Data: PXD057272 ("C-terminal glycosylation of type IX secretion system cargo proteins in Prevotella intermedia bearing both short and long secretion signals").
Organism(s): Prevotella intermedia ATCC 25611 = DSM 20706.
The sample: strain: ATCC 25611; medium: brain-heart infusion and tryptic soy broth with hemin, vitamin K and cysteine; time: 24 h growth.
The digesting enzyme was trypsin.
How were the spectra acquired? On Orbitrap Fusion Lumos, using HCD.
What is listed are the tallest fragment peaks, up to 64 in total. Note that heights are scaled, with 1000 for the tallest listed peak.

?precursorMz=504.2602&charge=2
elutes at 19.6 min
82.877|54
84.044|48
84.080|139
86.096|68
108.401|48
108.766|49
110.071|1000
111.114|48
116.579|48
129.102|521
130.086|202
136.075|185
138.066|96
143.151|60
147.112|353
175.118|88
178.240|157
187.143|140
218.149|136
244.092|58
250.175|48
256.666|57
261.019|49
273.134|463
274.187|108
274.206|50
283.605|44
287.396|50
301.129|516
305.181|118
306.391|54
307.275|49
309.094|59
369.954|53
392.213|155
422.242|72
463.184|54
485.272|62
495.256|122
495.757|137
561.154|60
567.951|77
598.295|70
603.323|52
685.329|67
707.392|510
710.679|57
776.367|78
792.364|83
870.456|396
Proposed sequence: HYTTISSAK
Confidence: 99%
Elemental formula: C44H70N12O15
Precursor mass error: -2.5 ppm
Order not shown by the fragments: T3-I5
Marked peaks: y1 at 147.11; y2 at 218.15; y3 at 305.18; y4 at 392.21; y7 at 707.39; y8 at 870.46; b2 at 301.13; y1-H2O at 129.10; y1-NH3 at 130.09; b5-H2O at 598.30; b6-H2O at 685.33; a2 at 273.13; precursor-H2O++ at 495.26; imm K-NH3 at 84.08; imm L/I at 86.10; imm H at 110.07; imm Y at 136.08; precursor-H2O++ M+1 at 495.76